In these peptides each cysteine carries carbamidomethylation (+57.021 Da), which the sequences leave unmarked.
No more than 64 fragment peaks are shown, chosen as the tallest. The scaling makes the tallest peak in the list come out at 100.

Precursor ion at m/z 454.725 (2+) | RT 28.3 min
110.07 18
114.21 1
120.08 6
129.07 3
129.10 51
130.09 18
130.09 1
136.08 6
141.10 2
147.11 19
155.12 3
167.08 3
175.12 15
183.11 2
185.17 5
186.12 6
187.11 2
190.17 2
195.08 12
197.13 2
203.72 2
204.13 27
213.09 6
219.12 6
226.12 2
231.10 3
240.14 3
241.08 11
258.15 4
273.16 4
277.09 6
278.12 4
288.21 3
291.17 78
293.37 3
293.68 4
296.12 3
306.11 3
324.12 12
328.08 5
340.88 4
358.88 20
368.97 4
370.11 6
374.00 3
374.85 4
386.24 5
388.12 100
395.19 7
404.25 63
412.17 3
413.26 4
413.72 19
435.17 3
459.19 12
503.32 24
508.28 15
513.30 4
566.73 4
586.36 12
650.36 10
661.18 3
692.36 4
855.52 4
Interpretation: EEM(ox)VLSGK
Certainty: secure, 99%
Other candidates: -
Chemical formula: C37H65N9O15S | Matched intensity: 64% | Bonds covered: 6 of 7 | Taxon: Homo sapiens
Annotation: y1-H2O (129.10), y1-NH3 (130.09), y1 (147.11), y2-H2O (186.12), y2-NH3 (187.11), y2 (204.13), a2 (231.10), int. LSG-H2O (240.14), b2-H2O (241.08), int. LSG (258.15), y3-H2O (273.16), int. EM(ox) (277.09), y3 (291.17), y4-H2O (386.24), b3-H2O (388.12), y4 (404.25), y5 (503.32), y6-CH4SO (586.36), y6 (650.36)

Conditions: The sample derives from Homo sapiens. Protein cleavage by trypsin. The method of fragmentation was HCD.